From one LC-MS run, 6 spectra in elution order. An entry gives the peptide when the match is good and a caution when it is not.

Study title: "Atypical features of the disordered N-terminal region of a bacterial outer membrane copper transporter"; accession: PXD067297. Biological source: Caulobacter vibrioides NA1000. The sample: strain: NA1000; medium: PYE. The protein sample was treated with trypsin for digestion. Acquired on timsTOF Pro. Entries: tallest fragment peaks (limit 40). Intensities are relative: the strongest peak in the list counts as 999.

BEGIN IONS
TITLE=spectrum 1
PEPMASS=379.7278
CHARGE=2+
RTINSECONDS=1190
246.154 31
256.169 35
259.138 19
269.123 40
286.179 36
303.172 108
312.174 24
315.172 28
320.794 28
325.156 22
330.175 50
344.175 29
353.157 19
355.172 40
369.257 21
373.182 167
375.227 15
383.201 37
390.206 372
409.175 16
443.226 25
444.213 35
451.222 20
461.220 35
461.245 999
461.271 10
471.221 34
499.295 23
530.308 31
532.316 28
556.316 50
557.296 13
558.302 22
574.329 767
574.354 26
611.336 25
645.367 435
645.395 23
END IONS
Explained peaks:
  461.245 y5
  574.329 y6
  645.367 y7
  390.206 y4
  373.182 y4-NH3
  303.172 y3
  556.316 y6-H2O
  444.213 y5-NH3
  246.154 y2
  443.226 y5-H2O
  557.296 y6-NH3
ID: LAIASGAR
Confidence: 99%
Alternatives: none close
Formula: C32H59N11O10
Bond coverage: 6 of 7

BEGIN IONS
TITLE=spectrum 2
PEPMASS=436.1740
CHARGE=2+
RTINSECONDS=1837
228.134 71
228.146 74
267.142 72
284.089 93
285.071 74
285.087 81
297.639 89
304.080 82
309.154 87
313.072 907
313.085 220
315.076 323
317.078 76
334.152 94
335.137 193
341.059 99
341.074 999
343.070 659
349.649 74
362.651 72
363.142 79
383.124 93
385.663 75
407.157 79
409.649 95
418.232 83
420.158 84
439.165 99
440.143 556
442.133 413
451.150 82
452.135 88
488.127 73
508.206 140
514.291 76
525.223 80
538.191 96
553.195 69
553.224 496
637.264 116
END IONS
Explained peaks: no assignments
ID: no confident match

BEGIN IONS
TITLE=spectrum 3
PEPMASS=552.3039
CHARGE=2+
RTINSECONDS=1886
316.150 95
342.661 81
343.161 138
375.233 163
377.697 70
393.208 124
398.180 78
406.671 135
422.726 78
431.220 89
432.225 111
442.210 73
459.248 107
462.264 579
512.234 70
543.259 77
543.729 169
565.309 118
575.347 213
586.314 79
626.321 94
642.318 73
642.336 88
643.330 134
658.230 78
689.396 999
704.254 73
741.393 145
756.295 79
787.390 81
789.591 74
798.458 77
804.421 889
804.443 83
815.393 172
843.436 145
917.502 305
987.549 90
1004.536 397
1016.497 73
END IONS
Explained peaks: no assignments
ID: unknown

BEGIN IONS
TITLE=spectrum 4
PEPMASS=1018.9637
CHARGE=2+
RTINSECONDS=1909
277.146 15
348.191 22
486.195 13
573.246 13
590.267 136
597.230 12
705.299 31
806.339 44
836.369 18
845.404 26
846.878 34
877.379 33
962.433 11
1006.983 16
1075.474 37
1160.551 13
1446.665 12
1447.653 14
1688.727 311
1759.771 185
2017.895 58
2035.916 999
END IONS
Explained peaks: no assignments
ID: not identified

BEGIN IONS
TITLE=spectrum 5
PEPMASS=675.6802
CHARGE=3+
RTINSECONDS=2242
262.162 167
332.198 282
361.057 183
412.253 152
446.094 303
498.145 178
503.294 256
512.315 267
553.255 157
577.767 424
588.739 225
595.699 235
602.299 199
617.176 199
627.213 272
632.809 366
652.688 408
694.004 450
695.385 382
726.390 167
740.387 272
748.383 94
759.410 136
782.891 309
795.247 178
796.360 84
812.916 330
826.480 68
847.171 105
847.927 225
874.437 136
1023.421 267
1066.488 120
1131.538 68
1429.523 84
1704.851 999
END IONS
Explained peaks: no assignments
ID: unidentified

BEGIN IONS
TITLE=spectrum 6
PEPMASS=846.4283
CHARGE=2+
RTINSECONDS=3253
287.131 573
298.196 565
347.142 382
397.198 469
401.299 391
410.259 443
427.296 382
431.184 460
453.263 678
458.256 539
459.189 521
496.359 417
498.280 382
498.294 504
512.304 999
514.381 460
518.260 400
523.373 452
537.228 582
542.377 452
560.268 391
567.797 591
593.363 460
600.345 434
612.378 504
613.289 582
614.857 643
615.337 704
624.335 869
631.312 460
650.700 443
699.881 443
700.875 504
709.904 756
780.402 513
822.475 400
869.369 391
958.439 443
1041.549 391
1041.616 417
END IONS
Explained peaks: no assignments
ID: unidentified